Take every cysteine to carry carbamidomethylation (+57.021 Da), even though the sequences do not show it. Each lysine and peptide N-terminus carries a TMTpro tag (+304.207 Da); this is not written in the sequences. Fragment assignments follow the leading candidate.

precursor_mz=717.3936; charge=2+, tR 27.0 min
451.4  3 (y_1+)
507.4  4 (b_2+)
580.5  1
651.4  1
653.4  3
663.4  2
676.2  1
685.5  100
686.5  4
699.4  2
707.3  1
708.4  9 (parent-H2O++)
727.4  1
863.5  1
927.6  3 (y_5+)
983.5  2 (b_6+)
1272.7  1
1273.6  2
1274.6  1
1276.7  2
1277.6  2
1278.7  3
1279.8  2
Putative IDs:
- SDTVM[Oxidation]EK 0.90
Modifications: oxidation on M5
Elemental formula: C48[13C]14H106N10[15N]4O21S
Matched intensity: 14%
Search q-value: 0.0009

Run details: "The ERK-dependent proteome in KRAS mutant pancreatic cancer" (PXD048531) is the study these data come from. Material from Homo sapiens was analysed. Recorded for this sample: material: cultured cells; health: pancreatic ductal adenocarcinoma (KRAS mutant); extract: total peptides (global proteome); multiplexed conditions: SCH772984 1 uM vs vehicle (DMSO), 1 h and 24 h; fraction: 15. The proteins underwent trypsin digestion. Fragment spectra were generated by CID and measured on Orbitrap Fusion Lumos. Expect fragment mass errors of up to 0.5 m/z.